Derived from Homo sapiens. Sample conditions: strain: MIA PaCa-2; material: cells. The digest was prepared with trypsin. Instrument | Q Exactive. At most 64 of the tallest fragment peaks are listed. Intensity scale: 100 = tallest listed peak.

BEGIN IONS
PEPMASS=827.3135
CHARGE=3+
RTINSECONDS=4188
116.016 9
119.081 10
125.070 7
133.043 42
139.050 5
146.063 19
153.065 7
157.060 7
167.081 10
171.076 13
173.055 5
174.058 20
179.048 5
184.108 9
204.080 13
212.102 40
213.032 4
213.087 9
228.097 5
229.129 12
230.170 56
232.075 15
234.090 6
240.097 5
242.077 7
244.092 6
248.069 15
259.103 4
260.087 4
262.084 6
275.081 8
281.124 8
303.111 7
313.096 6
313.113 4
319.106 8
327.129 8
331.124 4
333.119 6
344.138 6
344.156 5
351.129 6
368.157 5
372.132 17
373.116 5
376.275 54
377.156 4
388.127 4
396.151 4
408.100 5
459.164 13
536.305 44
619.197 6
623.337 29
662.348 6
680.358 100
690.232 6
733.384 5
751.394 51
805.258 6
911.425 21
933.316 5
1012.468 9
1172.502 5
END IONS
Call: [Acetyl]-MDPNC[Carbamidomethyl]SC[Carbamidomethyl]AAGDSC[Carbamidomethyl]TC[Carbamidomethyl]AGSC[Carbamidomethyl]K[TMT6plex] [0.90]
Modifications: acetylation on the N-terminus, carbamidomethylation on C5, carbamidomethylation on C7, carbamidomethylation on C13, carbamidomethylation on C15, carbamidomethylation on C19 and a TMT 6/10/11-plex tag on K20
Mass error: -0.7 ppm
Share of listed intensity explained: 80%
Backbone bonds with an ion: 9 of 19
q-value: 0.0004
Protein match: Metallothionein-2 (MT2A, P02795)
Position in protein: 1-20
Precursor neutral mass: 2478.919 Da
Order not fixed by the main ion series: D2-S12
Ions assigned: {"y4": 680.358, "cleaved tag": 230.170, "y1": 376.275, "y5": 751.394, "y2": 536.305, "imm. C(cam)": 133.043, "internal PN": 212.102, "y3": 623.337, "y6": 911.425, "b1": 174.058, "a1": 146.063, "internal PNC[Carbamidomethyl]": 372.132, "internal C[Carbamidomethyl]A": 232.075, "internal C[Carbamidomethyl]S": 248.069, "internal PNC[Carbamidomethyl]S": 459.164, "internal C[Carbamidomethyl]A-CO": 204.080, "y7": 1012.468, "internal PN-CO": 184.108, "internal DP": 213.087, "internal DPN": 327.129, "internal SC[Carbamidomethyl]A": 319.106, "internal NC[Carbamidomethyl]": 275.081, "internal C[Carbamidomethyl]AA": 303.111, "internal GDS-H2O": 242.077, "internal C[Carbamidomethyl]T-CO": 234.090, "internal PNC[Carbamidomethyl]SC[Carbamidomethyl]A": 690.232, "internal C[Carbamidomethyl]T": 262.084, "y4-H2O": 662.348, "internal AGD": 244.092, "internal PNC[Carbamidomethyl]SC[Carbamidomethyl]": 619.197, "internal TC[Carbamidomethyl]A": 333.119, "internal GD": 173.055, "y8": 1172.502, "internal C[Carbamidomethyl]SC[Carbamidomethyl]": 408.100, "y5-H2O": 733.384, "internal AGDS": 331.124, "internal GDS": 260.087}